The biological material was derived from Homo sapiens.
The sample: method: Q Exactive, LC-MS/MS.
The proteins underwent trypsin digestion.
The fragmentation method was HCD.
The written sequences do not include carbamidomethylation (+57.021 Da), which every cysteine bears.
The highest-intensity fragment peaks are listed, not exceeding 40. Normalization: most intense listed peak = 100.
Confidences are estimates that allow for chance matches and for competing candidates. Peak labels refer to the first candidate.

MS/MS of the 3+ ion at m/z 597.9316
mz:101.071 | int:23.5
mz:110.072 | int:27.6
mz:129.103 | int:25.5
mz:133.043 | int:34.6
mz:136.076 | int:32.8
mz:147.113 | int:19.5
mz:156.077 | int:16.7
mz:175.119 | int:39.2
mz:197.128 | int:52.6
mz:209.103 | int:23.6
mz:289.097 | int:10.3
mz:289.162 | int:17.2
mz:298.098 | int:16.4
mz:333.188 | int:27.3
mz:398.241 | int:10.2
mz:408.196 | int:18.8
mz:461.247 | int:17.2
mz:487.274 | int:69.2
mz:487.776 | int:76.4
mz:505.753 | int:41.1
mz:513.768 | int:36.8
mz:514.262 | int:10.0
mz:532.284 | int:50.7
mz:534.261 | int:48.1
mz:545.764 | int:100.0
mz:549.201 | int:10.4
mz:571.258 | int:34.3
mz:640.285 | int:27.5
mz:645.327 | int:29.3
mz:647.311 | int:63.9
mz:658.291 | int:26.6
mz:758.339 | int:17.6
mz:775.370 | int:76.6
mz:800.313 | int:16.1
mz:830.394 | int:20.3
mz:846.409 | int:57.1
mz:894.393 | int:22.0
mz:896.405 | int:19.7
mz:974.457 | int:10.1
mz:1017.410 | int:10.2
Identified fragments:
ion	m/z
y1+ +R	175.119
y3+ +GT	333.188
y4+ +Q	461.247
y5+ +A	532.284
y6+ +D	647.311
y7+ +Q	775.370
y8+ +A	846.409
y9+ +Q	974.457
b2+ +AH	209.103
b5+ +AGA	408.196
b6+ +Y	571.258
b7+ +S	658.291
b10+ +CQA	1017.410
y7-NH3+	758.339
b7-H2O+	640.285
b8-H2O+	800.313
internal-CQ	289.097
immonium Q	101.071
immonium H	110.072
immonium C(cam)	133.043
immonium Y	136.076
Putative peptide: AHAGAYSCQAQDAQGTR
Probability: 99%
PTMs: only the fixed ones | Formula: C71H110N26O27S | Calculated monoisotopic mass: 1790.7754 Da | Precursor error: -1.4 ppm | Share of listed intensity explained: 50% | Cleavages seen: 12 of 16 | Protein's organism: Homo sapiens | Stretches of unproven order: A1-H2, A3-A5, G15-T16